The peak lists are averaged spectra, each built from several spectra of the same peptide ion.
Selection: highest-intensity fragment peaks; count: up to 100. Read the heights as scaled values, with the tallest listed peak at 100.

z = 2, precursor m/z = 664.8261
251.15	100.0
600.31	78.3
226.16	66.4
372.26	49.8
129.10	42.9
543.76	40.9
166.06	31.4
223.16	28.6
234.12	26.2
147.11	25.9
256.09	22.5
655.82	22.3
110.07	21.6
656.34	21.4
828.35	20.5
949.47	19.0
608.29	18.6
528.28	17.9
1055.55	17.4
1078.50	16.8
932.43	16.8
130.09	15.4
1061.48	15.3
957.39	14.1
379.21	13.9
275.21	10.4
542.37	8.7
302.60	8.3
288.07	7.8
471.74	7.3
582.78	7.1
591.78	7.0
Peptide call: LHQC[Glutathione]GLPKK (confidence 0.99)
Modified residues: glutathionylation on C4; Molecular formula: C55H93N17O17S2; Intensity explained: 58%; Source protein: DNA-directed RNA polymerase subunit beta' (rpoC, P0A8T7)
Assigned peaks:
110.07 → Imm-H
129.10 → y1-H2O
130.09 → y1-NH3
147.11 → y1
223.16 → a2
226.16 → PK internal
251.15 → b2
275.21 → y2
372.26 → y3
379.21 → b3
542.37 → y5
591.78 → b8²⁺
608.29 → y8²⁺
655.82 → precursor-H2O²⁺
957.39 → b6
1061.48 → y7-NH3
1078.50 → y7

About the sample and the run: Organism of origin: Escherichia coli. MS2 fragmentation method: HCD.